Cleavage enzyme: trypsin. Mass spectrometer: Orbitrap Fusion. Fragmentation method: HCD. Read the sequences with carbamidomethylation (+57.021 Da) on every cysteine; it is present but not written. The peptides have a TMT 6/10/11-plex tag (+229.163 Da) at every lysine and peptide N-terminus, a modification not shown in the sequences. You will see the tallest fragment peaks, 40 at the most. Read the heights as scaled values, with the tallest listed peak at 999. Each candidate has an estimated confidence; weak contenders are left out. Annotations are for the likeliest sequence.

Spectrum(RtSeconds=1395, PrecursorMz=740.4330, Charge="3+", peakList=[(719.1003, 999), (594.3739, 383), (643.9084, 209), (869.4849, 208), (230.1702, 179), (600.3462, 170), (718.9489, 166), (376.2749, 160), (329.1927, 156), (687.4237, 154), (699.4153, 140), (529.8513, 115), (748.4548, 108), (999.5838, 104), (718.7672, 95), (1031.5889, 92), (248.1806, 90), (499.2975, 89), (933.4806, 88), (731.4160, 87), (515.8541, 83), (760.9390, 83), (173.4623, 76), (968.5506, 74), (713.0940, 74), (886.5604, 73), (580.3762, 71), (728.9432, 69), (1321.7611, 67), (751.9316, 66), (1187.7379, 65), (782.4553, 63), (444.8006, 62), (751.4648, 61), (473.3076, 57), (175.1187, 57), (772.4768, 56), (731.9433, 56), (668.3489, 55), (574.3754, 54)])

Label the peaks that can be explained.
175.1187,y1 +R
329.1927,y3 +PG
499.2975,y5 +AV
600.3462,y6 +T
699.4153,y7 +V
933.4806,y9 +SM[Oxidation]
444.8006,b4++
473.3076,b5++ +G
529.8513,b6++ +L
1187.7379,b7 +E
594.3739,b7++
643.9084,b8++ +V
687.4237,b9++ +S
760.9390,b10++ +M[Oxidation]
782.4553,y8-CH4SO
869.4849,y9-CH4SO
968.5506,y10-CH4SO
751.9316,b10-H2O++
719.1003,precursor-CH4SO+++
230.1702,cleaved tag

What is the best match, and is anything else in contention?
1. KTLSGLEVSM[Oxidation]VTAVPGR | high, 99%

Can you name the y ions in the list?
y1, y3, y5, y6, y7 and y9.